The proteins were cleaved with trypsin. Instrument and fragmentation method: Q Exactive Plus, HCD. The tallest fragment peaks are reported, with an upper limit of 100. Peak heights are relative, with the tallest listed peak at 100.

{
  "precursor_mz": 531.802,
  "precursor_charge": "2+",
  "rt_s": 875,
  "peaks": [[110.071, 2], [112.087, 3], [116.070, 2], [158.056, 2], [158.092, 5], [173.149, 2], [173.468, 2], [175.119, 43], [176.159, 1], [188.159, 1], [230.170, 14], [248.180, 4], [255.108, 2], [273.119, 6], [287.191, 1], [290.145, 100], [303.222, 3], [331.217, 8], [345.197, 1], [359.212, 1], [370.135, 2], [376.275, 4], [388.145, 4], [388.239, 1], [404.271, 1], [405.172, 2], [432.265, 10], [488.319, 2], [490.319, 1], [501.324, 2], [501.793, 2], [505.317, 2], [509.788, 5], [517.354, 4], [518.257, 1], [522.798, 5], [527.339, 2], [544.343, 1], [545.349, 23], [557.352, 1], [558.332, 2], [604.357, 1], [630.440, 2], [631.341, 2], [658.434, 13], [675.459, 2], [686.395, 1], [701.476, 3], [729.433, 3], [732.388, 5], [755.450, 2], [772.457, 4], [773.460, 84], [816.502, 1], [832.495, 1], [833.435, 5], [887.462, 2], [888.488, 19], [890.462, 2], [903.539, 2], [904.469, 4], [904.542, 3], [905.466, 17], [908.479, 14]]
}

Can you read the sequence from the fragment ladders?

Charge 2+ and m/z 531.802 put the neutral mass of the precursor at 1061.589 Da.

Stepping through the y ions from the C-terminus, beginning from water plus a proton (19.018):
y1 175.119: +156.101 = R
y2 290.145: +115.026 = D
y3 405.172: +115.027 = D
y4 518.257: +113.085 = L/I
y5 631.341: +113.084 = L/I
y6 732.388: +101.047 = T
Step from the final y ion to the whole peptide (MH+): 330.21 = T with the terminal +229.16

b series, N-terminal end first, starting from the mass of a proton (1.007):
b1 331.217: +330.210 = T with the terminal +229.16
b2 432.265: +101.048 = T
b3 545.349: +113.084 = L/I
b4 658.434: +113.085 = L/I
b5 773.460: +115.026 = D
b6 888.488: +115.028 = D
Delta mass, final b ion to full peptide (MH+ minus water): 156.10 = R

matched_peptide = (+229.16)-TTLIDDR; calculated_mass = 1061.592 Da. The mass differences alone cannot distinguish L from I.

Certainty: confident
What each peak is: 290.145 is y2; 773.460 is b5; 175.119 is y1; 545.349 is b3; 888.488 is b6; 230.170 is cleaved tag; 658.434 is b4; 432.265 is b2; 331.217 is b1; 273.119 is y2-NH3; 732.388 is y6; 522.798 is p-H2O++; 158.092 is y1-NH3; 517.354 is a3; 388.145 is y3-NH3; 112.087 is immonium R-NH3; 303.222 is a1; 405.172 is y3; 527.339 is b3-H2O; 630.440 is a4; 631.341 is y5; 755.450 is b5-H2O; 518.257 is y4; 404.271 is a2